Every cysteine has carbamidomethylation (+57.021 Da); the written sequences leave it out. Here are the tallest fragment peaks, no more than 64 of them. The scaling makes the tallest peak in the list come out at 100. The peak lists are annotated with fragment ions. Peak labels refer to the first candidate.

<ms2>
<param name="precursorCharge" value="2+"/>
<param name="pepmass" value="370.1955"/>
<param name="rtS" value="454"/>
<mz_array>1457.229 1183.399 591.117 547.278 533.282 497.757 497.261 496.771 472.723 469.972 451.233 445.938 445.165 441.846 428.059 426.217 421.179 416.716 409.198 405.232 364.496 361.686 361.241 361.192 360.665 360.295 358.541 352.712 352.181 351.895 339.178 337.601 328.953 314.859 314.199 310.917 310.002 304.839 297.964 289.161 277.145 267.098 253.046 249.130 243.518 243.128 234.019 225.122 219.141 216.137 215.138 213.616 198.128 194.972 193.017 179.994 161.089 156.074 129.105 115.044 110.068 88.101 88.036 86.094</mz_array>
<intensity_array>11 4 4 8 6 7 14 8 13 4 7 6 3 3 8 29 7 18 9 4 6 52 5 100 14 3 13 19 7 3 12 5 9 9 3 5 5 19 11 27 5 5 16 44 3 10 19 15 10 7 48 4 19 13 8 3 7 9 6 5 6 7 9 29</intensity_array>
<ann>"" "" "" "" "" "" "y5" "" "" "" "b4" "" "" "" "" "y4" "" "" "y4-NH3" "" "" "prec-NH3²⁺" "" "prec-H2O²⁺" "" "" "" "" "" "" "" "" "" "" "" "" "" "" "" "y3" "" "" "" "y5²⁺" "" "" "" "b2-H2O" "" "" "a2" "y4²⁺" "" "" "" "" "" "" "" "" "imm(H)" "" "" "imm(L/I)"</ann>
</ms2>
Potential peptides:
#1 ELAHGGR	likely

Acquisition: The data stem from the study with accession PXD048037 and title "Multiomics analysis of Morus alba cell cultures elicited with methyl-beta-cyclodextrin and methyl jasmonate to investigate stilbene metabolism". Origin (species): Morus alba. Morus alba cell suspension cultures were elicited with methyl-beta-cyclodextrin plus methyl jasmonate to study stilbene biosynthesis. Elicited and control cultures were sampled over a time course, and label-free proteomics was run at 24, 48 and 72 hours alongside RNA-seq used to reannotate the genome. The sample: material: suspension culture cells; extract: total protein, phenol extraction, tryptic digest. enzyme=trypsin. Note that the data were acquired on 6550 iFunnel Q-TOF LC/MS with CID fragmentation.